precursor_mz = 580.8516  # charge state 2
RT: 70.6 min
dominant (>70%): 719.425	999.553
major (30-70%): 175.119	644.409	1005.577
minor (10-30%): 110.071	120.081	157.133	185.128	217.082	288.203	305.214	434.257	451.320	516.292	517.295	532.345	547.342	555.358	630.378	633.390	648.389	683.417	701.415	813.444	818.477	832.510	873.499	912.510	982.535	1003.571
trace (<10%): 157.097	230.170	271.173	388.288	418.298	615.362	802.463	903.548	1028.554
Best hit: (tmtpro)-PDLTAALR
Chance of being right: 0.98
PTMs: a TMTpro tag on the N-terminus | Share of listed intensity explained: 23% | Cleavages seen: 5 of 7 | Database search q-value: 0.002 | Precursor neutral mass: 1159.689 Da
Peaks accounted for:
- 175.119: y(1)
- 271.173: y(2)-NH3
- 288.203: y(2)
- 305.214: cleaved tag
- 517.295: b(2)
- 630.378: b(3)
- 644.409: y(6)
- 802.463: b(5)
- 873.499: b(6)

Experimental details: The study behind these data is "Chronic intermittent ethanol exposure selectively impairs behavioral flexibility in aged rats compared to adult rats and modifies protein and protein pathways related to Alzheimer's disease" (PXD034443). Sample origin: Rattus norvegicus. Sample conditions: material: hippocampus; time: young adult (8 weeks old at start); tmt mix: ethanol gavage and water gavage rats; fraction: 6. Enzymatic digestion was performed using trypsin. Mass spectrometer used: Q Exactive HF.